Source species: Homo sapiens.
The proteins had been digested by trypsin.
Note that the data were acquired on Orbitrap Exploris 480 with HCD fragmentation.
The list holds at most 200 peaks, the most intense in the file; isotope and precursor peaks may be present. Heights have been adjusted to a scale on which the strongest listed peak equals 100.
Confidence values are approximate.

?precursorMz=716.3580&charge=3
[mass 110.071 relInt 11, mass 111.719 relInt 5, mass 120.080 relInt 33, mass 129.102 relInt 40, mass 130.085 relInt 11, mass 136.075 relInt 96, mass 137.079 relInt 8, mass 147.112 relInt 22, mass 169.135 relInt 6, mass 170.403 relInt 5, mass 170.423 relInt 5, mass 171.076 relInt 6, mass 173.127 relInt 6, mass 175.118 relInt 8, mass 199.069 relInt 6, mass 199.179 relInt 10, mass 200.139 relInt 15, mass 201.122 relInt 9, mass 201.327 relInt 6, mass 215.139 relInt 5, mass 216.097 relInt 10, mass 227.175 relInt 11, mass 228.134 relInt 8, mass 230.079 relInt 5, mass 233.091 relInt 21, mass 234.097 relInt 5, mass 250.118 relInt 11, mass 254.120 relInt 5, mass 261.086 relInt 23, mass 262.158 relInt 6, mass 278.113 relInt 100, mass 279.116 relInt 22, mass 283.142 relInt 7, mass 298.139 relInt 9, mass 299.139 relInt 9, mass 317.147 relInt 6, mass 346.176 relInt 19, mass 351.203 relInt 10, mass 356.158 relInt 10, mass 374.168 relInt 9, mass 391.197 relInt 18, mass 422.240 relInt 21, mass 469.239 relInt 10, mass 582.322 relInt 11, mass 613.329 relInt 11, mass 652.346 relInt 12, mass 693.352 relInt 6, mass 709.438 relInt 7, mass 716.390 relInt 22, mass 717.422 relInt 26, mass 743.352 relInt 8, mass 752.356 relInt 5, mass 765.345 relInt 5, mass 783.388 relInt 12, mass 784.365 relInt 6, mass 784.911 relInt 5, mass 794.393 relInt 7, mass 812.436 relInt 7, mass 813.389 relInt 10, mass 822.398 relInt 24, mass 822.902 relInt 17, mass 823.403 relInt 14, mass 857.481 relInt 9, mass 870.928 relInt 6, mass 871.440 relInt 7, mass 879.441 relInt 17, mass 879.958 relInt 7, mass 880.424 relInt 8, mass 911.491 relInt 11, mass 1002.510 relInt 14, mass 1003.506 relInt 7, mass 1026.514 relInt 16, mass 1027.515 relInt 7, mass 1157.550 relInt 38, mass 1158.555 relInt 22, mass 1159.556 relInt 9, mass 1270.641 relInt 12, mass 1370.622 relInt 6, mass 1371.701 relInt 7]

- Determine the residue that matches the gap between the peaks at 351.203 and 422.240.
  Subtraction gives 71.037, which matches the residue mass of alanine (A) (71.037).

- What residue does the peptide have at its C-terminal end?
  K, lysine.

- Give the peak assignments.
  y1 +K 147.112, y3 +GF 351.203, y4 +A 422.240, y6 +MV 652.346, y7 +M 783.388, y8 +K 911.491, y9 +D 1026.514, y10 +M 1157.550, y11 +I 1270.641, y15++ 822.398, b2 +YN 278.113, b3 +I 391.197, y1-H2O 129.102, y1-NH3 130.085, y15-H2O++ 813.389, b2-NH3 261.086, b3-NH3 374.168, a2 250.118, internal IL-CO 199.179, internal NI-CO 200.139, internal TI 215.139, internal TN 216.097, internal IL 227.175, internal NI 228.134, internal TNT 317.147, F immonium 120.080, Y immonium 136.075, Y immonium isotope 137.079, b2 isotope 279.116, y15++ isotope 822.902, y15++ 2nd isotope 823.403, y9 isotope 1027.515, y10 isotope 1158.555, y10 2nd isotope 1159.556

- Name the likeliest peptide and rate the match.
  YNILGTNTIMDKMMVAGFK
Estimated confidence: firm, 99%
Alternatives: none

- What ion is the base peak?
  m/z 278.113 is due to b2, that is, the first 2 residues (YN), charge 1+.

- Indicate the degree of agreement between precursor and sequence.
  Calculated m/z: 716.3614; error: -4.8 ppm.